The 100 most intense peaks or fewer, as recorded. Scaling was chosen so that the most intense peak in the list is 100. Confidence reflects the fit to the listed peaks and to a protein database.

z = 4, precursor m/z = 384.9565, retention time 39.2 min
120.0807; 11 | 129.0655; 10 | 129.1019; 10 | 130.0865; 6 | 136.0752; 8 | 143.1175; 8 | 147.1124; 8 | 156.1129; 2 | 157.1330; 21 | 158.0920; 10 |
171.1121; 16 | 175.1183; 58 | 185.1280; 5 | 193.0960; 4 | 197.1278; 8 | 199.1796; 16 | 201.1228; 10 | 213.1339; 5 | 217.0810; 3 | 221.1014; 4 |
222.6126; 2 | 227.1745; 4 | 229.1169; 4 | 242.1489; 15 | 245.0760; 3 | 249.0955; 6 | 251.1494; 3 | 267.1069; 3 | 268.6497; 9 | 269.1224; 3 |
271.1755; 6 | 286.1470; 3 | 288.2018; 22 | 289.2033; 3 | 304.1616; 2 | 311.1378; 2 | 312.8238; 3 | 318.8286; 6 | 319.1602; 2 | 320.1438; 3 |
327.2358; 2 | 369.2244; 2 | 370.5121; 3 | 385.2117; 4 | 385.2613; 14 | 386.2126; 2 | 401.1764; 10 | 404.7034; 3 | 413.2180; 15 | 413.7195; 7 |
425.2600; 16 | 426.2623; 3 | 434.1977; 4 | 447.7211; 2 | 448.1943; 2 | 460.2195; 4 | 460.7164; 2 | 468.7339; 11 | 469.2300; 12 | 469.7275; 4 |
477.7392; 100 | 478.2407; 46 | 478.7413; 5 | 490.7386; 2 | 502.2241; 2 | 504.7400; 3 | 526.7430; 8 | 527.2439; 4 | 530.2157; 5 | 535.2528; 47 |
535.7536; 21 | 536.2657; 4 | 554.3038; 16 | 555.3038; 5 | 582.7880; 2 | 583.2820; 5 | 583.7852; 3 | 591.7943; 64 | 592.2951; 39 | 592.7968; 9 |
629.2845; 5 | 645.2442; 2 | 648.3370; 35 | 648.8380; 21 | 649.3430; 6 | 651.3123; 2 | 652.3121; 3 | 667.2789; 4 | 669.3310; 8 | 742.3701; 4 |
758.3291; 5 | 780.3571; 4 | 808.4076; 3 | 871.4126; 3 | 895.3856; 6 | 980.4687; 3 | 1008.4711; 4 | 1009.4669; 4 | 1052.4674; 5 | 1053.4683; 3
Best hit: LGALLDERDEHLR 99%
Modifications: none; Molecular formula: C65H109N21O22; Theoretical neutral mass: 1535.8056 Da; Explained intensity: 82%; Bond coverage: 11 of 12; Protein's organism: Mus musculus; Precursor neutral mass: 1535.797 Da
Peak annotations: 175.1183: y(1), 288.2018: y(2), 425.2600: y(3), 213.1339: y(3)^2, 554.3038: y(4), 669.3310: y(5), 413.2180: y(6)^2, 477.7392: y(7)^2, 318.8286: y(7)^3, 535.2528: y(8)^2, 591.7943: y(9)^2, 648.3370: y(10)^2, 171.1121: b(2), 242.1489: b(3), 158.0920: y(1)-NH3, 271.1755: y(2)-NH3, 268.6497: y(4)-H2O^2, 651.3123: y(5)-H2O, 808.4076: y(6)-NH3, 404.7034: y(6)-NH3^2, 468.7339: y(7)-H2O^2, 469.2300: y(7)-NH3^2, 1052.4674: y(8)-NH3, 526.7430: y(8)-NH3^2, 582.7880: y(9)-H2O^2, 583.2820: y(9)-NH3^2, 143.1175: a(2), 129.0655: int(GA), 157.1330: int(AL-CO), 185.1280: int(AL), 199.1796: int(LL-CO), 201.1228: int(LD-CO), 217.0810: int(DE-CO), 227.1745: int(LL), 229.1169: int(LD), 245.0760: int(DE), 249.0955: int(EH-H2O), 251.1494: int(HL), 267.1069: int(EH), 401.1764: int(DER), 530.2157: int(ERDE), 289.2033: y(2)+i, 319.1602: y(7)^3+i, 413.7195: y(6)^2+i, 426.2623: y(3)+i, 469.7275: y(7)-NH3^2+i, 478.2407: y(7)^2+i, 478.7413: y(7)^2+2i, 527.2439: y(8)-NH3^2+i, 535.7536: y(8)^2+i, 555.3038: y(4)+i, 583.7852: y(9)-NH3^2+i, 592.2951: y(9)^2+i, 592.7968: y(9)^2+2i, 648.8380: y(10)^2+i, 649.3430: y(10)^2+2i, 1053.4683: y(8)-NH3+i

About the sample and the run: The analysed material came from Mus musculus. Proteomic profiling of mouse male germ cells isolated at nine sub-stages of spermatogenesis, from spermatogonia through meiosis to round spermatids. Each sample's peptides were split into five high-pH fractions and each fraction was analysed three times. The sample: material: male germ cells; fraction: fraction 1. Proteolysis was carried out with trypsin. Fragment spectra were generated by HCD and measured on Q Exactive HF.